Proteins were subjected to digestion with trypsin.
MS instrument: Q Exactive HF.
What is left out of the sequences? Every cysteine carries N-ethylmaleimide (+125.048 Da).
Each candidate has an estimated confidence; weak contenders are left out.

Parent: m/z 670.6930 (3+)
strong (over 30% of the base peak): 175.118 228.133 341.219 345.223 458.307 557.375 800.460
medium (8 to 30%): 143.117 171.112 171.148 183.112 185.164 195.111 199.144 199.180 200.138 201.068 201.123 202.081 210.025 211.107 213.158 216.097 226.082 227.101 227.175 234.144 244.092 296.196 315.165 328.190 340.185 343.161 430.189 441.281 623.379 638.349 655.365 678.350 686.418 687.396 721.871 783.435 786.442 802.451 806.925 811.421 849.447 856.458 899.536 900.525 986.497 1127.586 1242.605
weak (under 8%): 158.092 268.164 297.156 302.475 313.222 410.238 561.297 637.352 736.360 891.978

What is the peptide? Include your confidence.
LNIISNLDCVNEVIGIR (0.99)

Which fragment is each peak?
int IG-CO 143.117
y1-NH3 158.092
int IG 171.112
y1 175.118
int IS-H2O 183.112
int VI-CO 185.164
int II-CO 199.180
a2 200.138
int IS 201.123
int SN 202.081
b2-NH3 211.107
int VI 213.158
int NE-CO 216.097
int NE-H2O 226.082
int II 227.175
b2 228.133
int NE 244.092
int ISN-H2O 297.156
a3 313.222
int ISN 315.165
b3 341.219
int NLD 343.161
y3 345.223
int SNLD 430.189
y4-NH3 441.281
y4 458.307
y5 557.375
b6-NH3 638.349
y11 2+ 678.350
y6 686.418
y7-NH3 783.435
y7 800.460
y15 2+ 891.978
y8 899.536
y9 1127.586
y10 1242.605

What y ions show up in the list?
y1, y3, y4, y5, y6, y7, y8, y9, y10, y11 and y15.